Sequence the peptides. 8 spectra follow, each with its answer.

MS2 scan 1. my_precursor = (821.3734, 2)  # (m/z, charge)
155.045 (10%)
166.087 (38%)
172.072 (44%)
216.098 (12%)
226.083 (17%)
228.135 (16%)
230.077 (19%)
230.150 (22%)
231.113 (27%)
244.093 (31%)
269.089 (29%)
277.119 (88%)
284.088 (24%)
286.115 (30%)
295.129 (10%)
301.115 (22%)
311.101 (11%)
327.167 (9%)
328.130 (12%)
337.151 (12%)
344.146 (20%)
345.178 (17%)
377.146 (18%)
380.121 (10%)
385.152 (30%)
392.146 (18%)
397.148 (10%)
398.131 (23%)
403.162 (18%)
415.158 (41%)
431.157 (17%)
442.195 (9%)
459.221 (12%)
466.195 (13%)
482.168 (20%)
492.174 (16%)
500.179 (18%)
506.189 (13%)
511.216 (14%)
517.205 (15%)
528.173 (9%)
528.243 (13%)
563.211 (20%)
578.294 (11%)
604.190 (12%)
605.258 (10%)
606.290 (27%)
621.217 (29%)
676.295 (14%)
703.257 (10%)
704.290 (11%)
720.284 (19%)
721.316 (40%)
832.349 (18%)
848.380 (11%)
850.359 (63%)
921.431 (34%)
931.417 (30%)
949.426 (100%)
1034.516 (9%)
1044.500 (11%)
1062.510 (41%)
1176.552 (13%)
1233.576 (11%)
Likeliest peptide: TKDNFDEVINGNEF
Match probability: 0.99
Modified residues: none
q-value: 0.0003
Neutral mass: 1640.732 Da
Order not fixed by the main ion series: T1-K2
Annotated peaks:
166.087 → y(1)
295.129 → y(2)
466.195 → y(4)
921.431 → y(8)
230.150 → b(2)
345.178 → b(3)
459.221 → b(4)
606.290 → b(5)
721.316 → b(6)
850.359 → b(7)
949.426 → b(8)
1062.510 → b(9)
1176.552 → b(10)
1233.576 → b(11)
277.119 → y(2)-H2O
392.146 → y(3)-NH3
563.211 → y(5)-NH3
676.295 → y(6)-NH3
327.167 → b(3)-H2O
442.195 → b(4)-NH3
704.290 → b(6)-NH3
832.349 → b(7)-H2O
931.417 → b(8)-H2O
1044.500 → b(9)-H2O
578.294 → a(5)
1034.516 → a(9)
172.072 → int(NG)
216.098 → int(NE-CO)
226.083 → int(NE-H2O)
228.135 → int(IN)
230.077 → int(DN)
244.093 → int(NE)
286.115 → int(NGN)
301.115 → int(GNE)
344.146 → int(DEV)
377.146 → int(DNF)
415.158 → int(NGNE)
492.174 → int(DNFD)
506.189 → int(NFDE)

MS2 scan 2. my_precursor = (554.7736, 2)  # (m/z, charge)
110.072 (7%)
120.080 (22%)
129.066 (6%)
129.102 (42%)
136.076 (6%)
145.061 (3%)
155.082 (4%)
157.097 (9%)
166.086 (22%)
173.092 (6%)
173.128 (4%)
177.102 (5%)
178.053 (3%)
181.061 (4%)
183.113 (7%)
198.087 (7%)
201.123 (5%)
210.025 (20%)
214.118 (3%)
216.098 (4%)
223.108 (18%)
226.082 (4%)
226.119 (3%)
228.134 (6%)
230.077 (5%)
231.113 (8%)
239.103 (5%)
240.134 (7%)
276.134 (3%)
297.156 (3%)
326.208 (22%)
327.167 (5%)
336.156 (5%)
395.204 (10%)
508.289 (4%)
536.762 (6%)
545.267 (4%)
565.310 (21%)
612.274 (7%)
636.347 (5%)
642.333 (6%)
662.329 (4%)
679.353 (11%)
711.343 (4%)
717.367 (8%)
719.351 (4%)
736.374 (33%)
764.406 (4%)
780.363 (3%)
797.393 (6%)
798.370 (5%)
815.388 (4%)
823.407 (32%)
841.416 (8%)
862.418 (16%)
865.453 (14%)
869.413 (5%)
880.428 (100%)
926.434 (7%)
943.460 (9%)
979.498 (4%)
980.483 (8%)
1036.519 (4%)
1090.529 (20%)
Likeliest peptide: QDTQRVSAGF
Match probability: 0.99
Modified residues: none
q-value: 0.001
Neutral mass: 1107.533 Da
Order not fixed by the main ion series: R5-A8
Annotated peaks:
166.086 → y(1)
223.108 → y(2)
636.347 → y(6)
764.406 → y(7)
865.453 → y(8)
980.483 → y(9)
943.460 → b(9)
276.134 → y(3)-H2O
226.082 → b(2)-H2O
612.274 → b(5)-NH3
711.343 → b(6)-NH3
797.393 → b(7)-H2O
798.370 → b(7)-NH3
869.413 → b(8)-NH3
926.434 → b(9)-NH3
216.098 → a(2)
120.080 → F immonium

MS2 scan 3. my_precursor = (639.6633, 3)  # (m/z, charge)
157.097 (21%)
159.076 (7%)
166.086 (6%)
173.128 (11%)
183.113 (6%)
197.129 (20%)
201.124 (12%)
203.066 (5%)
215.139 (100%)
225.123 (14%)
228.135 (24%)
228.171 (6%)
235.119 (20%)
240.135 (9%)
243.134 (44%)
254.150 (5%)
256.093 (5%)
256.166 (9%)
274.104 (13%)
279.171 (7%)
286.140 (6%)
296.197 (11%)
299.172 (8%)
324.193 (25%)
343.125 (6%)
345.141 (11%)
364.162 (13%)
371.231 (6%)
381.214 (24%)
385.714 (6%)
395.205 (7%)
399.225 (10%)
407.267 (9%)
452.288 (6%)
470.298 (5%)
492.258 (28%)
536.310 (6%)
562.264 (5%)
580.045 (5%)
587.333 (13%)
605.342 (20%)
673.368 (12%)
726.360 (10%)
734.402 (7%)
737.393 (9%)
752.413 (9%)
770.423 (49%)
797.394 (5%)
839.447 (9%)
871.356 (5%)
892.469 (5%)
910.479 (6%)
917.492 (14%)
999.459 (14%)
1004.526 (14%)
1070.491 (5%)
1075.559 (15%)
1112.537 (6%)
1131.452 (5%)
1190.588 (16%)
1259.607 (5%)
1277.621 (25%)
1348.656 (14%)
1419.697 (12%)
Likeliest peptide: ELVGVAASDASFPHEKLF
Match probability: 0.99
Modified residues: none
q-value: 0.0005
Neutral mass: 1915.968 Da
Order not fixed by the main ion series: E1-L2, V3-G4
Annotated peaks:
166.086 → y(1)
279.171 → y(2)
407.267 → y(3)
536.310 → y(4)
673.368 → y(5)
770.423 → y(6)
385.714 → y(6)^2+
917.492 → y(7)
1004.526 → y(8)
1075.559 → y(9)
1190.588 → y(10)
1277.621 → y(11)
1348.656 → y(12)
1419.697 → y(13)
243.134 → b(2)
399.225 → b(4)
752.413 → y(6)-H2O
1259.607 → y(11)-H2O
225.123 → b(2)-H2O
324.193 → b(3)-H2O
381.214 → b(4)-H2O
215.139 → a(2)
371.231 → a(4)
157.097 → int(VG)
159.076 → int(AS)
203.066 → int(SD)
228.135 → int(GVA)
235.119 → int(PH)
256.093 → int(ASD-H2O)
256.166 → int(VGV)
274.104 → int(ASD)
299.172 → int(GVAA)
345.141 → int(AASD)
364.162 → int(PHE)
395.205 → int(HEK)
492.258 → int(PHEK)
605.342 → int(PHEKL)

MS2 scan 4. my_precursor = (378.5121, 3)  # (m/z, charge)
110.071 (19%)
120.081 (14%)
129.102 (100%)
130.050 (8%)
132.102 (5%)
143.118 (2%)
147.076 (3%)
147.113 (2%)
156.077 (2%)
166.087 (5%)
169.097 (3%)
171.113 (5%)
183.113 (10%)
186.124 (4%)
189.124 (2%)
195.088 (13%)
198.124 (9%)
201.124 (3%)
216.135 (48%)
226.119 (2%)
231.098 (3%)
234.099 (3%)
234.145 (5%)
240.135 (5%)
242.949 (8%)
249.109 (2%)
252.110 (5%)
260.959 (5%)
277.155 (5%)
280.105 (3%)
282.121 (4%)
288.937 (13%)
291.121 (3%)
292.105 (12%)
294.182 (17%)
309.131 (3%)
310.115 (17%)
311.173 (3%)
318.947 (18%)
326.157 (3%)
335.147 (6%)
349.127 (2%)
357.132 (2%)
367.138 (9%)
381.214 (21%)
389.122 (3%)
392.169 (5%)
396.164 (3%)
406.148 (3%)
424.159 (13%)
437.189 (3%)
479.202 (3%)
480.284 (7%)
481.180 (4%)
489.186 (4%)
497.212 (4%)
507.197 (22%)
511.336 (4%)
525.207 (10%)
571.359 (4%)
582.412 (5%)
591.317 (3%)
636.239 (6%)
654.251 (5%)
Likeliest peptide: DGHGGTEVSKF
Match probability: 0.99
Modified residues: none
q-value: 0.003
Neutral mass: 1132.514 Da
Order not fixed by the main ion series: D1-H3
Annotated peaks:
166.087 → y(1)
294.182 → y(2)
381.214 → y(3)
480.284 → y(4)
310.115 → b(3)
367.138 → b(4)
424.159 → b(5)
525.207 → b(6)
654.251 → b(7)
277.155 → y(2)-NH3
591.317 → y(5)-H2O
292.105 → b(3)-H2O
349.127 → b(4)-H2O
406.148 → b(5)-H2O
507.197 → b(6)-H2O
636.239 → b(7)-H2O
282.121 → a(3)
396.164 → a(5)
497.212 → a(6)
252.110 → int(GHG)
309.131 → int(GHGG)
110.071 → H immonium
120.081 → F immonium

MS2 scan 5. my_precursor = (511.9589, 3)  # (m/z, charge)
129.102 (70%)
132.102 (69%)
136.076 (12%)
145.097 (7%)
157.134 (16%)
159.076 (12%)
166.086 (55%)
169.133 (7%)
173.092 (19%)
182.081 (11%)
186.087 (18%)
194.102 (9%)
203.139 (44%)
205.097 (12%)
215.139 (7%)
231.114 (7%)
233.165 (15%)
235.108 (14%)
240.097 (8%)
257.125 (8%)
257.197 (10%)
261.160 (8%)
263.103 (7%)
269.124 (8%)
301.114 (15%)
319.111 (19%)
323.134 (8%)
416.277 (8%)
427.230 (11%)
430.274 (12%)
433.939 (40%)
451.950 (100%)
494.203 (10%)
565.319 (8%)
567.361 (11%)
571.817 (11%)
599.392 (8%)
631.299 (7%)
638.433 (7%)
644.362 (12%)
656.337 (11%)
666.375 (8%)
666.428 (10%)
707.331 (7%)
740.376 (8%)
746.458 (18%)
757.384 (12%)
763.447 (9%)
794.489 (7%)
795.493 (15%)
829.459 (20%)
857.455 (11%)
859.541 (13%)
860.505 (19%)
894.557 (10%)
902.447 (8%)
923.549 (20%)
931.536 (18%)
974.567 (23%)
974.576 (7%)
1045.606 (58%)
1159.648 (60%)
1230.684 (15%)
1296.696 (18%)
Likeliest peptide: KKKVDFIDANATAL
Match probability: 0.99
Modified residues: none
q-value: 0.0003
Neutral mass: 1532.855 Da
Order not fixed by the main ion series: K3-D5
Annotated peaks:
132.102 → y(1)
203.139 → y(2)
257.197 → b(2)
129.102 → b(2)^2+
599.392 → b(5)
746.458 → b(6)
859.541 → b(7)
430.274 → b(7)^2+
974.567 → b(8)
1045.606 → b(9)
1159.648 → b(10)
1230.684 → b(11)
666.375 → b(12)^2+
571.817 → b(10)-NH3^2+
257.125 → int(ANA)
301.114 → int(DAN)

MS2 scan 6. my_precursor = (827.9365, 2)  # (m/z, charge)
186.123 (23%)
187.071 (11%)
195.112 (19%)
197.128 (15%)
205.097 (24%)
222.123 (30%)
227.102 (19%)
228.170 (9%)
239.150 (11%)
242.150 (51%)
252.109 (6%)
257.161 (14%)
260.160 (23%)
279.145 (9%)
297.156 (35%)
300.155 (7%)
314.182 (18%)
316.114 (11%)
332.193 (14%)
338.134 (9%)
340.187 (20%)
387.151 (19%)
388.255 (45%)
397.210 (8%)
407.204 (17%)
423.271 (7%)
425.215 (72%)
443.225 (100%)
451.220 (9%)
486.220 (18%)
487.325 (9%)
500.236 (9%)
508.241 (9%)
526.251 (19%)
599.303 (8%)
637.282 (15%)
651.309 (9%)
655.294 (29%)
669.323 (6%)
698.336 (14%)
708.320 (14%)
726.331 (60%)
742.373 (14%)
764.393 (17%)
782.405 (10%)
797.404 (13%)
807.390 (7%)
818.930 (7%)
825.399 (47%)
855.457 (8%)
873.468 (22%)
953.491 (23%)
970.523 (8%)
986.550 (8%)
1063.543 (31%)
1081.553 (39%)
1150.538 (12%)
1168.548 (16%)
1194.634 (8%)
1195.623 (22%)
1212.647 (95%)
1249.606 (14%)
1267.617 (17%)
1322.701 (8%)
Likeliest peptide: EGKQPEIGEEAVKQL
Match probability: 0.99
Modified residues: none
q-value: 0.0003
Neutral mass: 1653.858 Da
Order not fixed by the main ion series: E1-G2, K3-Q4, P5-E6, G8-A11, Q14-L15
Annotated peaks:
260.160 → y(2)
388.255 → y(3)
487.325 → y(4)
873.468 → y(8)
986.550 → y(9)
1212.647 → y(11)
187.071 → b(2)
443.225 → b(4)
669.323 → b(6)
782.405 → b(7)
1168.548 → b(11)
1267.617 → b(12)
242.150 → y(2)-H2O
855.457 → y(8)-H2O
1194.634 → y(11)-H2O
1195.623 → y(11)-NH3
1322.701 → y(12)-H2O
297.156 → b(3)-H2O
425.215 → b(4)-H2O
651.309 → b(6)-H2O
764.393 → b(7)-H2O
1150.538 → b(11)-H2O
1249.606 → b(12)-H2O
818.930 → parent-H2O^2+
186.123 → int(GK)
227.102 → int(PE)
228.170 → int(VK)
257.161 → int(KQ)
300.155 → int(EIG)
314.182 → int(GKQ)
316.114 → int(GEE)
340.187 → int(PEI)
387.151 → int(GEEA)
397.210 → int(PEIG)
526.251 → int(PEIGE)
655.294 → int(PEIGEE)

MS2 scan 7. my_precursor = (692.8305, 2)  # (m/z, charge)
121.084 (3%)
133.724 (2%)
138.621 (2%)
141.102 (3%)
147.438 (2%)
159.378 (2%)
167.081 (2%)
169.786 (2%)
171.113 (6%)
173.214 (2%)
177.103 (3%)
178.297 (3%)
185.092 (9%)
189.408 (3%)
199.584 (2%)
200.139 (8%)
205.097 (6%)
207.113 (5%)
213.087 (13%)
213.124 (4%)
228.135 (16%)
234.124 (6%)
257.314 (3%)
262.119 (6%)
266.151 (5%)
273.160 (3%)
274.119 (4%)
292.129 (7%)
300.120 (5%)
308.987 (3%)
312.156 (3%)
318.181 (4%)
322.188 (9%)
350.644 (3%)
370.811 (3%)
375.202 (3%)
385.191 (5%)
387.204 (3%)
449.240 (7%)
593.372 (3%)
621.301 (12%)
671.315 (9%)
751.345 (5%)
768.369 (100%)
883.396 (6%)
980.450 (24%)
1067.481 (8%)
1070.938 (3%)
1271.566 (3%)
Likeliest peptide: LGFSPDPSFDRF
Match probability: 0.99
Modified residues: none
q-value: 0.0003
Neutral mass: 1383.646 Da
Order not fixed by the main ion series: S8-D10, R11-F12
Annotated peaks:
322.188 → y(2)
671.315 → y(5)
768.369 → y(6)
883.396 → y(7)
980.450 → y(8)
1067.481 → y(9)
1271.566 → y(11)
171.113 → b(2)
318.181 → b(3)
751.345 → y(6)-NH3
387.204 → b(4)-H2O
167.081 → int(SP-H2O)
177.103 → int(GF-CO)
185.092 → int(SP)
205.097 → int(GF)
213.087 → int(PD)
274.119 → int(GFS-H2O)
292.129 → int(GFS)
300.120 → int(SPD)

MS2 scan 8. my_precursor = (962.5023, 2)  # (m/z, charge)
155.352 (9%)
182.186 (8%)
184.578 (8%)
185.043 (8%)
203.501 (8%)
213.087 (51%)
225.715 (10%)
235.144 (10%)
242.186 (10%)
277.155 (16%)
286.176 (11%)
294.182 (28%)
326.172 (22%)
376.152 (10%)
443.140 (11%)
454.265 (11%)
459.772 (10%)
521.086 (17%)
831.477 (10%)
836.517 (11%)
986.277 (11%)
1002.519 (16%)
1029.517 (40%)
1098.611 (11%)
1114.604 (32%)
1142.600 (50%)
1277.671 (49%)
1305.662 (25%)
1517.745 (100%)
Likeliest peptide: LSIC(cam)REQAALYPDIKF
Match probability: 0.90
Modified residues: carbamidomethylation on C4
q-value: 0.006
Neutral mass: 1922.990 Da
Order not fixed by the main ion series: L1-A9, P12-D13, K15-F16
Annotated peaks:
294.182 → y(2)
1029.517 → b(9)
1142.600 → b(10)
1305.662 → b(11)
1517.745 → b(13)
277.155 → y(2)-NH3
1114.604 → a(10)
1277.671 → a(11)
213.087 → int(PD)
242.186 → int(IK)
326.172 → int(PDI)
376.152 → int(YPD)
454.265 → int(PDIK)

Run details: The specimen is from Caenorhabditis elegans. Meiotic nuclei isolated from young adults; anti-HA immunoprecipitation of SYP-4::HA, SDS-PAGE, in-gel trypsin or chymotrypsin digestion; nanoLC C18 (HSS T3) coupled to Orbitrap Fusion Lumos, positive mode, data-dependent MS/MS; Mascot search with phospho (STY). Digestion was done with chymotrypsin.